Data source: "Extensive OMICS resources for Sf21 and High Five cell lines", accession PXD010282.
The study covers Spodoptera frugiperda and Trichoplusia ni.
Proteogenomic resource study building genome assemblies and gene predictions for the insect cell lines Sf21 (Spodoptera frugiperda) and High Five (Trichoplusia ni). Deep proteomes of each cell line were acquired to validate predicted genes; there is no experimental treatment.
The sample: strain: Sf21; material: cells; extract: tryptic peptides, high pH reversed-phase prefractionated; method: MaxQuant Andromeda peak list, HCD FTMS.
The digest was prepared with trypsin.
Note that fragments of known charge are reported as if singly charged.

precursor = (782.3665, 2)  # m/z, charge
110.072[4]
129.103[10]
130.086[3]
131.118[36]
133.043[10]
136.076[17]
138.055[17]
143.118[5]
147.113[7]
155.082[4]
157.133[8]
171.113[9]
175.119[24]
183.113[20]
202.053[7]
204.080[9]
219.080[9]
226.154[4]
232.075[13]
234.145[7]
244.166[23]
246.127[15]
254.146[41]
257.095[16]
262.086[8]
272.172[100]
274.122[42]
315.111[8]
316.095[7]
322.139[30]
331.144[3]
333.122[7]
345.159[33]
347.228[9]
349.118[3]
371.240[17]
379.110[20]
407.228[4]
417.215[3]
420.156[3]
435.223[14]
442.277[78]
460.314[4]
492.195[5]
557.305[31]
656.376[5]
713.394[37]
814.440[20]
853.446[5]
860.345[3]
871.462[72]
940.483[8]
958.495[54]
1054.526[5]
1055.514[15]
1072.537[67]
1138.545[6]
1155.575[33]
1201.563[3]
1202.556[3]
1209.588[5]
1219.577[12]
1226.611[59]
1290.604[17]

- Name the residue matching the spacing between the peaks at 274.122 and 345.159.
  Between the peaks lies a gap of 71.037, matching alanine (A), for which the residue mass is 71.037.

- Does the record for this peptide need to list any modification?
  Reportable modification: yes; carbamidomethylation on C2 and oxidation on M4.

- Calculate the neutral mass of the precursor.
  1562.718 Da = 2 × (m/z − 1.00728).

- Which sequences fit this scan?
  IC(+57.02)AM(+15.99)NSGTGVDAVPR [99%]

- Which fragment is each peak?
  y1 +R (175.119); y2 +P (272.172); y3 +V (371.240); y4 +A (442.277); y5 +D (557.305); y6 +V (656.376); y7 +G (713.394); y8 +T (814.440); y9 +G (871.462); y10 +S (958.495); y11 +N (1072.537); y12 +M(+15.99) (1219.577); y13 +A (1290.604); b2 +IC(+57.02) (274.122); b3 +A (345.159); b4 +M(+15.99) (492.195); y9-18 (853.446); y10-18 (940.483); y11-18 (1054.526); y11-17 (1055.514); y12-64 (1155.575); y12-18 (1201.563); y12-17 (1202.556); y13-64 (1226.611); a2 (246.127); int AV-28 (143.118); int AV (171.113); int C(+57.02)A-28 (204.080); int AM(+15.99) (219.080); int C(+57.02)A (232.075); int M(+15.99)N (262.086); int AM(+15.99)N (333.122); int M(+15.99)NS (349.118); int C(+57.02)AM(+15.99) (379.110); int AM(+15.99)NS (420.156); immonium C(cam) (133.043)

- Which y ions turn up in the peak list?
  y1, y2, y3, y4, y5, y6, y7, y8, y9, y10, y11, y12 and y13.